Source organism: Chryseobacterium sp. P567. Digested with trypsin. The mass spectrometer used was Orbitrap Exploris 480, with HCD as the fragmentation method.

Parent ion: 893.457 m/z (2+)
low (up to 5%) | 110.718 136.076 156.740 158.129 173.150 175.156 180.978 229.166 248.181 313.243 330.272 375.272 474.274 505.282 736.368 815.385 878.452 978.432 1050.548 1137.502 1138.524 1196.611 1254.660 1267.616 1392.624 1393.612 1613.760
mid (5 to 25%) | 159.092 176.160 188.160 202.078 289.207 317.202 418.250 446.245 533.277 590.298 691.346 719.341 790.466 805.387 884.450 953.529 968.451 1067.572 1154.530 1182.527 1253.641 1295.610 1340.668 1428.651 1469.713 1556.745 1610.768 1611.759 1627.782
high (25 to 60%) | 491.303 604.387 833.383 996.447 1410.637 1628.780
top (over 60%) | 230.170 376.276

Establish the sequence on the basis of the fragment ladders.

The precursor ion (m/z 893.457, charge 2+) has a neutral mass of 1784.899 Da.

From a start of water plus a proton (19.018), the y ions read from the C-terminal end:
y1 376.276: +357.258 = K(+229.16)
y2 491.303: +115.027 = D
y3 604.387: +113.084 = L/I
y4 790.466: +186.079 = W
y5 953.529: +163.063 = Y
y6 1067.572: +114.043 = N
y7 1196.611: +129.039 = E
y8 1253.641: +57.030 = G
y9 1340.668: +87.027 = S
y10 1469.713: +129.045 = E
End of the y ladder to MH+: 316.19 = S with the terminal +229.16

The b-ion series, read from the N-terminus, with a start of 1.007 (one proton):
b1 317.202: +316.195 = S with the terminal +229.16
b2 446.245: +129.043 = E
b3 533.277: +87.032 = S
b4 590.298: +57.021 = G
b5 719.341: +129.043 = E
b6 833.383: +114.042 = N
b7 996.447: +163.064 = Y
b8 1182.527: +186.080 = W
b9 1295.610: +113.083 = L/I
b10 1410.637: +115.027 = D
The whole peptide (MH+ - H2O) lies 357.26 above the last b ion, matching K(+229.16)

So the match is [TMT6plex]-SESGENYWLDK[TMT6plex], and its mass works out to 1784.899 Da. Caveat: nothing in these steps tells L from I.

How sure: high, 99%
Matched peaks:
- imm. Y, 136.08
- imm. W, 159.09
- intact tag, 230.17
- a1, 289.21
- b1, 317.20
- y1, 376.28
- a2, 418.25
- b2, 446.25
- y2-NH3, 474.27
- y2, 491.30
- a3, 505.28
- b3, 533.28
- b4, 590.30
- y3, 604.39
- a5, 691.35
- b5, 719.34
- y4, 790.47
- a6, 805.39
- b6, 833.38
- precursor-H2O(2+), 884.45
- y5, 953.53
- a7, 968.45
- b7-H2O, 978.43
- b7, 996.45
- y6-NH3, 1050.55
- y6, 1067.57
- a8, 1154.53
- b8, 1182.53
- y7, 1196.61
- y8, 1253.64
- a9, 1267.62
- b9, 1295.61
- y9, 1340.67
- b10-H2O, 1392.62
- b10-NH3, 1393.61
- b10, 1410.64
- y10, 1469.71